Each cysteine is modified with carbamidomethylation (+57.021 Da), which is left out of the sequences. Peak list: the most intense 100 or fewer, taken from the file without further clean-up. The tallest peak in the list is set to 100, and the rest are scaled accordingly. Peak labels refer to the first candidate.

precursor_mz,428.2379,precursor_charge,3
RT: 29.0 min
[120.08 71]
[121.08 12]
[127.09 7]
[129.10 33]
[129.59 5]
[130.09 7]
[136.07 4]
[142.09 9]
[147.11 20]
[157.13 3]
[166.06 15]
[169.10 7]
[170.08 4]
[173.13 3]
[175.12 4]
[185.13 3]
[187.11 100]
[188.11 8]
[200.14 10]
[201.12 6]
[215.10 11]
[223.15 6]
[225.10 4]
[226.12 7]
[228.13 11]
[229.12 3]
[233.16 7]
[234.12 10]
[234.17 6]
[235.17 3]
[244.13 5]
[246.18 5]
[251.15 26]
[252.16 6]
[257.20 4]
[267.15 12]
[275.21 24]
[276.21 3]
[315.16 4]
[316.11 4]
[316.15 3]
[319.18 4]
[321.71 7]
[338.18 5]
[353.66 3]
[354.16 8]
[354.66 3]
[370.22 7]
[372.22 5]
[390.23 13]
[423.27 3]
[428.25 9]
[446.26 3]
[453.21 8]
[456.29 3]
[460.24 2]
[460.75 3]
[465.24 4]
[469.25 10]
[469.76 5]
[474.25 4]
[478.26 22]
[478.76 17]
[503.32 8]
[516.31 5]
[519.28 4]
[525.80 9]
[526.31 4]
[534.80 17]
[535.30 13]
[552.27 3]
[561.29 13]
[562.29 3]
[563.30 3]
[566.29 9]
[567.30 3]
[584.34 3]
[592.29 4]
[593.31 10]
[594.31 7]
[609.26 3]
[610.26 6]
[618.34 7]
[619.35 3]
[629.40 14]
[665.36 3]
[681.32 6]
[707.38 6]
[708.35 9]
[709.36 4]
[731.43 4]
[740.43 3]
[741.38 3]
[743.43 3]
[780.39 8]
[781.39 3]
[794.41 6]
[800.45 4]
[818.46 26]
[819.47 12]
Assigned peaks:
147.11 y1 +K
275.21 y2 +K
390.23 y3 +D
503.32 y4 +I
252.16 y4(2+)
618.34 y5 +D
731.43 y6 +L
818.46 y7 +S
478.26 y8(2+) +H
534.80 y9(2+) +I
584.34 y10(2+) +V
215.10 b2 +DV
465.24 b4 +IH
552.27 b5 +S
665.36 b6 +L
780.39 b7 +D
129.10 y1-H2O
130.09 y1-NH3
257.20 y2-H2O
129.59 y2-NH3(2+)
372.22 y3-H2O
800.45 y7-H2O
469.25 y8-H2O(2+)
525.80 y9-H2O(2+)
187.11 a2
338.18 internal IHS
453.21 internal HSLD
188.11 a2 iso1
276.21 y2 iso1
469.76 y8-H2O(2+) iso1
478.76 y8(2+) iso1
535.30 y9(2+) iso1
619.35 y5 iso1
781.39 b7 iso1
819.47 y7 iso1
Proposed sequence: DVIHSLDIDKK
Estimated probability: 0.99
Chemical formula: C56H95N15O19; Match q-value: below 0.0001; Protein: Anaphase-promoting complex subunit 2 (apc-2, P34514); Species: Caenorhabditis elegans; Measured neutral mass: 1281.692 Da; Order not shown by the fragments: none

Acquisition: Source organism: Caenorhabditis elegans. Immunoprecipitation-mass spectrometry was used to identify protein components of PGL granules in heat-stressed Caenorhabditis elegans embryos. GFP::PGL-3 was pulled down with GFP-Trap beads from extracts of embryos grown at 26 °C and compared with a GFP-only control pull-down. The sample: material: embryos; treatment: heat stress (26 °C); extract: GFP-Trap immunoprecipitation. Digestion was done with trypsin. Spectra were acquired by HCD fragmentation; the instrument was Orbitrap Exploris 480.